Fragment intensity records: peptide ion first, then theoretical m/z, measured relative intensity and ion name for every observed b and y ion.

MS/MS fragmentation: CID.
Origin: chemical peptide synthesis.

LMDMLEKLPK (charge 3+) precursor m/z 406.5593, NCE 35
147.113	2	y1
179.128	1	y3++
243.176	2	y4++
244.166	4	y2
245.132	9	b2
307.697	1	y5++
357.250	3	y3
360.159	5	b3
364.239	4	y6++
429.760	13	y7++
431.214	1	b7++
485.345	3	y4
487.273	100	y8++
487.756	65	b8++
491.199	2	b4
536.282	2	b9++
552.793	81	y9++
604.283	1	b5
614.387	3	y5
727.471	3	y6
733.326	1	b6
858.512	1	y7
861.421	1	b7
973.539	1	y8
974.505	1	b8

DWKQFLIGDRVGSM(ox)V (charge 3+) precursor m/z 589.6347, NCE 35
265.122	6	y2
279.637	1	b4++
302.114	4	b2
352.154	10	y3
353.171	4	b5++
390.189	1	y7++
409.175	33	y4
409.713	33	b6++
418.700	16	y8++
430.208	5	b3
466.255	40	b7++
475.242	37	y9++
494.766	23	b8++
508.244	21	y5
531.784	43	y10++
552.280	26	b9++
558.267	25	b4
605.318	2	y11++
630.330	20	b10++
664.345	7	y6
669.348	2	y12++
679.864	29	b11++
705.336	24	b5
708.375	38	b12++
751.891	7	b13++
779.372	15	y7
818.420	24	b6
825.409	100	b14++
826.435	24	y14++
836.393	50	y8
931.504	10	b7
949.477	12	y9
988.525	1	b8
1062.561	4	y10
1103.552	1	b9

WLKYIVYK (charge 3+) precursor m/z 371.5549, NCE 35
147.113	7	y1
155.592	1	y2++
205.126	17	y3++
261.668	8	y4++
296.168	2	b4++
300.171	5	b2
310.176	48	y2
343.200	14	y5++
352.710	9	b5++
402.244	4	b6++
407.247	24	y6++
409.245	100	y3
428.266	2	b3
463.789	64	y7++
483.776	9	b7++
522.329	9	y4
591.329	6	b4
685.392	17	y5
704.413	6	b5
803.481	1	b6
813.487	1	y6

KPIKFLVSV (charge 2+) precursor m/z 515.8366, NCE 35
205.118	55	y2
226.155	9	b2
234.171	1	b4++
304.187	10	y3
307.705	1	b5++
339.239	27	b3
346.721	1	y6++
364.247	1	b6++
403.263	1	y7++
413.781	45	b7++
417.271	3	y4
451.789	70	y8++
457.297	61	b8++
467.334	9	b4
564.339	5	y5
614.402	8	b5
692.434	15	y6
727.487	23	b6
805.518	17	y7
826.555	88	b7
902.571	100	y8
913.587	5	b8

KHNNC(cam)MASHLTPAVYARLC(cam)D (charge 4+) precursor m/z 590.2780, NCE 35
218.764	1	b5+++
266.161	1	b2
282.134	1	y4++
286.123	1	b7+++
294.075	3	y2
315.134	1	b8+++
317.652	1	y5++
360.820	1	b9+++
380.204	1	b3
393.163	1	b6++
398.515	1	b10+++
399.184	36	y6++
407.159	3	y3
432.198	3	b11+++
448.718	7	y7++
464.548	2	b12+++
472.197	1	b8++
472.575	1	y12+++
484.237	2	y8++
488.227	17	b13+++
494.247	1	b4
501.586	4	y13+++
525.265	3	y14+++
532.763	13	y9++
540.727	3	b9++
563.261	15	y4
575.605	6	b15+++
597.269	1	b10++
599.284	4	b16+++
622.288	1	y16+++
634.298	24	y5
639.829	1	y11++
647.793	15	b11++
651.317	14	b17+++
654.278	1	b5
660.303	1	y17+++
689.012	8	b18+++
696.319	1	b12++
698.317	1	y18+++
708.359	1	y12++
731.838	83	b13++
751.875	1	y13++
781.372	100	b14++
785.318	18	b6
787.393	4	y14++
797.361	36	y6
856.355	1	b7
862.903	10	b15++
896.429	4	y7
898.422	1	b16++
932.929	1	y16++
943.387	1	b8
967.467	1	y8
976.473	1	b17++
1033.015	1	b18++
1064.519	1	y9
1080.446	1	b9
1193.530	1	b10

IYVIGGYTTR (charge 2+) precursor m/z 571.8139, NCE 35
175.119	1	y1
276.167	4	y2
277.155	50	b2
299.153	1	y5++
327.664	1	y6++
376.223	51	b3
377.214	14	y3
384.206	1	y7++
433.740	12	y8++
489.307	27	b4
515.272	5	y9++
540.278	6	y4
546.329	15	b5
597.299	29	y5
603.350	3	b6
654.321	100	y6
766.413	5	b7
767.405	74	y7
866.473	78	y8
867.461	31	b8
968.509	1	b9
1029.536	3	y9

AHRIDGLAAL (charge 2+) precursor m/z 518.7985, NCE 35
203.139	4	y2
209.103	1	b2
274.176	2	y3
297.161	1	b5++
365.204	1	b3
382.214	5	b7++
387.260	2	y4
414.751	1	y8++
417.733	44	b8++
444.282	8	y5
453.251	100	b9++
478.288	2	b4
483.280	2	y9++
559.309	1	y6
593.315	5	b5
650.337	1	b6
672.393	1	y7
763.421	9	b7
828.494	3	y8
834.458	11	b8
905.495	5	b9
965.553	1	y9

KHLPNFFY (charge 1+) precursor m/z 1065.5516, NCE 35
329.150	1	y2
379.245	9	b3
476.218	3	y3
476.298	3	b4
590.261	4	y4
590.341	4	b5
687.314	100	y5
737.409	22	b6
800.398	58	y6
884.478	70	b7
937.457	81	y7

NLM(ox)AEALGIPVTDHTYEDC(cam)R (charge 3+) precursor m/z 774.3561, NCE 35
228.134	2	b2
290.113	1	y4++
335.150	15	y2
375.170	8	b3
422.169	1	y6++
446.207	4	b4
450.177	1	y3
490.698	2	y7++
548.212	1	y8++
575.249	9	b5
579.219	1	y4
598.735	5	y9++
646.286	13	b6
696.796	100	y11++
739.869	15	b14++
742.282	27	y5
753.338	27	y12++
759.371	27	b7
781.849	20	y13++
790.393	1	b15++
816.392	7	b8
838.391	54	y14++
843.330	7	y6
873.909	57	y15++
929.476	21	b9
936.446	2	b17++
938.431	44	y16++
973.949	90	y17++
980.389	8	y7
993.959	5	b18++
1026.529	2	b10
1047.467	84	y18++
1073.975	2	b19++
1095.416	3	y8
1104.009	1	y19++
1125.597	1	b11
1196.464	3	y9
1226.645	1	b12
1295.532	1	y10
1341.672	1	b13
1392.585	5	y11
1478.731	1	b14
1505.669	1	y12
1562.690	1	y13

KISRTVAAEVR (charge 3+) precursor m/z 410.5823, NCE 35
165.113	1	b3++
175.119	4	y1
202.119	1	y3++
237.637	1	y4++
242.186	1	b2
243.163	1	b4++
273.156	2	y5++
274.187	10	y2
293.687	1	b5++
322.690	1	y6++
329.218	4	b3
343.221	4	b6++
373.214	2	y7++
378.740	4	b7++
403.230	7	y3
414.259	1	b8++
451.264	2	y8++
474.267	8	y4
478.780	6	b9++
485.319	2	b4
494.780	51	y9++
528.314	3	b10++
545.304	10	y5
551.322	100	y10++
586.367	1	b5
644.373	1	y6
685.436	1	b6
745.420	1	y7
756.473	1	b7
827.510	1	b8
901.521	1	y8
956.552	1	b9

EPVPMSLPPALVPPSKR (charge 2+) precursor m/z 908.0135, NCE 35
303.214	1	y2
326.171	1	b3
390.246	1	y3
423.224	1	b4
434.274	1	y8++
487.299	2	y4
531.327	13	y10++
554.264	2	b5
584.352	61	y5
631.385	3	y12++
641.296	2	b6
683.420	7	y6
745.432	66	y14++
754.380	17	b7
794.966	10	y15++
796.504	3	y7
843.492	34	y16++
851.433	4	b8
867.541	3	y8
948.486	1	b9
964.594	6	y9
1019.523	1	b10
1061.647	100	y10
1132.607	2	b11
1174.731	6	y11
1231.676	15	b12
1261.763	6	y12
1328.728	1	b13
1392.803	2	y13
1425.781	1	b14
1489.856	7	y14
1512.813	1	b15
1588.924	1	y15
1640.908	2	b16
1685.977	1	y16

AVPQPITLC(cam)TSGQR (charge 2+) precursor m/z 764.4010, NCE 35
268.166	1	b3
303.178	1	y2
360.199	1	y3
396.224	1	b4
411.200	1	y7++
447.231	1	y4
461.724	1	y8++
493.277	1	b5
518.266	1	y9++
548.279	1	y5
566.793	1	y10++
606.361	1	b6
630.822	1	y11++
679.348	100	y12++
707.409	1	b7
708.309	1	y6
820.493	1	b8
821.393	1	y7
922.441	1	y8
980.523	1	b9
1035.525	1	y9
1081.571	1	b10
1132.578	8	y10
1168.603	1	b11
1225.625	1	b12
1260.636	1	y11
1353.683	1	b13
1357.689	1	y12